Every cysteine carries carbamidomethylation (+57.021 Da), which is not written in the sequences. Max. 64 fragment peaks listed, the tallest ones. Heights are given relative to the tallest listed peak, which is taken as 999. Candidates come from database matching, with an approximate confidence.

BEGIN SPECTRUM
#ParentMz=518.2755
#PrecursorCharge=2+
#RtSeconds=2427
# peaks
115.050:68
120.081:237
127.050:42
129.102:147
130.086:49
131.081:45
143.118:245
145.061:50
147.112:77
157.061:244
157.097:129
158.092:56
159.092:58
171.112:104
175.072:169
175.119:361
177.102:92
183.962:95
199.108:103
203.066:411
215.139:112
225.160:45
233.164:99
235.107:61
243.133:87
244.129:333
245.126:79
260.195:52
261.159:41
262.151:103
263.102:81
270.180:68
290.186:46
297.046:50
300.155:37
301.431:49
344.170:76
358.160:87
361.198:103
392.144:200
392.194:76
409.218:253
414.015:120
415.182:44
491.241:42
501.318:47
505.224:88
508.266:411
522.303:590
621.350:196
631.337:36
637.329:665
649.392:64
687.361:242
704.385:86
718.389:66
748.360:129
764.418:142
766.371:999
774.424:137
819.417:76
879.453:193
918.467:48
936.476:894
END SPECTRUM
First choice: VGIEDIFSR
P(correct): 99%
Calculated mass: 1034.5397 Da
Precursor error: -3.1 ppm
Precursor neutral mass: 1034.536 Da
Stretches of unproven order: none
Assignments: Imm-F 120.081; a2 129.102; int. GI-CO 143.118; b2 157.097; y1-NH3 158.092; int. GI 171.112; y1 175.119; int. IE-CO 215.139; int. IF-CO 233.164; int. FS 235.107; int. IE 243.133; y2-NH3 245.126; int. IF 261.159; y2 262.151; b3 270.180; int. GIE 300.155; int. IED 358.160; y3-NH3 392.194; y3 409.218; int. GIED 415.182; y4 522.303; y5 637.329; y6-H2O 748.360; y6 766.371; y7 879.453; y8-H2O 918.467; y8 936.476

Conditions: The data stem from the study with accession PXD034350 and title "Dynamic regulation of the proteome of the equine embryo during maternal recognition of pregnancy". This one is from Equus caballus. Embryo samples concentrated on 10K Amicon filters, short SDS-PAGE, in-gel reduction, alkylation, LysC and trypsin digestion; nano-LC on a 50 cm C18 EasySpray column coupled to a Q Exactive HF-X, data-dependent acquisition, MaxQuant analysis. Sample conditions: material: embryo (conceptus). Cleavage enzyme: trypsin. Spectra were acquired by HCD fragmentation.